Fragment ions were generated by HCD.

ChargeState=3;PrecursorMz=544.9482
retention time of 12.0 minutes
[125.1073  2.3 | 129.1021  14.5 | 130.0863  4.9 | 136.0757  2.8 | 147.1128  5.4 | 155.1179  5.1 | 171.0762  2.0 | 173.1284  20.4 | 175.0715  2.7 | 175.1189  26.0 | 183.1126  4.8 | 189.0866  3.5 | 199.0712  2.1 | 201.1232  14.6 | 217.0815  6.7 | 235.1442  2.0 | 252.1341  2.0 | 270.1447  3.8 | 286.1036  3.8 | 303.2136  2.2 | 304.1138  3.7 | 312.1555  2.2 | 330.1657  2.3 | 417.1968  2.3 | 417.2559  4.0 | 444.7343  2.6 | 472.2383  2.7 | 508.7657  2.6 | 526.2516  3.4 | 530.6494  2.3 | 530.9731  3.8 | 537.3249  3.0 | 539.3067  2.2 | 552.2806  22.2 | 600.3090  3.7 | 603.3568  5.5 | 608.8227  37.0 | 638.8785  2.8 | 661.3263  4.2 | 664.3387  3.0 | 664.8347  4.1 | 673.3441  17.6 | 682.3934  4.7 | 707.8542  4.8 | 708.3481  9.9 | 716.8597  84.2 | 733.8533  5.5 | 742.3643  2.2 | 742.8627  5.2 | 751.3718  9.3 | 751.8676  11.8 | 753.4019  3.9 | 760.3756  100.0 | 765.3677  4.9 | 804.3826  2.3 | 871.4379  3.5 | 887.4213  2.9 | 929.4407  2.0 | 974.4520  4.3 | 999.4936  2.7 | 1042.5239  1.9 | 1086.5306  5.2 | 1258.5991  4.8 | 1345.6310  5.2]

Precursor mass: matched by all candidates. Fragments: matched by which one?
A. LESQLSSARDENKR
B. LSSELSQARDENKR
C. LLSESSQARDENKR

B, which is LSSELSQARDENKR. The b and y ion matches total 7 for A, 13 for B and 8 for C.

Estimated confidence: almost certain, 99%
Ion assignments:
175.1189  y1 +R
303.2136  y2 +K
417.2559  y3 +N
661.3263  y5 +DE
444.7343  y7++ +AR
508.7657  y8++ +Q
552.2806  y9++ +S
608.8227  y10++ +L
673.3441  y11++ +E
716.8597  y12++ +S
760.3756  y13++ +S
201.1232  b2 +LS
417.1968  b4 +SE
871.4379  y7-NH3
999.4936  y8-NH3
1086.5306  y9-NH3
600.3090  y10-NH3++
664.3387  y11-H2O++
664.8347  y11-NH3++
707.8542  y12-H2O++
708.3481  y12-NH3++
751.3718  y13-H2O++
751.8676  y13-NH3++
183.1126  b2-H2O
270.1447  b3-H2O
173.1284  a2
175.0715  internal SS
189.0866  internal SE-CO
199.0712  internal SE-H2O
217.0815  internal SE
286.1036  internal SSE-H2O
304.1138  internal SSE
312.1555  internal SEL-H2O
330.1657  internal SEL